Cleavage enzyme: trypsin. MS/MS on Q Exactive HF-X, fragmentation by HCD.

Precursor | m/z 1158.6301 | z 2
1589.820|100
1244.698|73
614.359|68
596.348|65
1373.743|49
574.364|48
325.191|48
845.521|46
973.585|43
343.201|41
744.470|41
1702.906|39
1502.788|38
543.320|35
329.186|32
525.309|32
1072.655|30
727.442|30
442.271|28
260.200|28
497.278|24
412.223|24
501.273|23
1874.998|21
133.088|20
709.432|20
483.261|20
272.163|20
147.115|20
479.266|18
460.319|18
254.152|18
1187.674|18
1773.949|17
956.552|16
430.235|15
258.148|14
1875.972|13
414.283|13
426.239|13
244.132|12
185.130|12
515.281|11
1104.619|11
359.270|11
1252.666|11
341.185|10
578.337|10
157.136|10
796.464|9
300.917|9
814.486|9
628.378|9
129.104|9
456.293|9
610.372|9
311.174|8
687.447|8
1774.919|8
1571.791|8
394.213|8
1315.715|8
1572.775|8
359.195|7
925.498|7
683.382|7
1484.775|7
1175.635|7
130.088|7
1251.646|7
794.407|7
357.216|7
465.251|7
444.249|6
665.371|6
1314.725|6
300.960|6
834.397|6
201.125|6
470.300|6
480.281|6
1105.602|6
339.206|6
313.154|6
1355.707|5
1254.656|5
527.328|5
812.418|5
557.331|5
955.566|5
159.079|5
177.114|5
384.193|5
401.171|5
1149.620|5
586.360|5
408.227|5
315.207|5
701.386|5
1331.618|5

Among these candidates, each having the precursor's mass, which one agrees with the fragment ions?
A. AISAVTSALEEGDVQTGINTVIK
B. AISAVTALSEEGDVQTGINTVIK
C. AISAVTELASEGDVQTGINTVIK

The answer is B. Totals of matched b and y ions: 23 for A, 25 for B and 21 for C.

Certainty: firm
Identified fragments:
147.115,y1
260.200,y2
359.270,y3
460.319,y4
574.364,y5
687.447,y6
744.470,y7
845.521,y8
973.585,y9
1072.655,y10
1187.674,y11
1244.698,y12
1373.743,y13
1502.788,y14
1589.820,y15
1702.906,y16
1773.949,y17
1874.998,y18
185.130,b2
272.163,b3
343.201,b4
442.271,b5
543.320,b6
614.359,b7
727.442,b8
129.104,y1-H2O
130.088,y1-NH3
557.331,y5-NH3
955.566,y9-H2O
956.552,y9-NH3
1484.775,y14-H2O
254.152,b3-H2O
325.191,b4-H2O
525.309,b6-H2O
596.348,b7-H2O
709.432,b8-H2O
796.464,b9-H2O
157.136,a2
315.207,a4
586.360,a7
1149.620,precursor-H2O++
159.079,internal SA
201.125,internal IS
258.148,internal SAV
311.174,internal VQT-H2O
329.186,internal VQT
359.195,internal SAVT
401.171,internal EGDV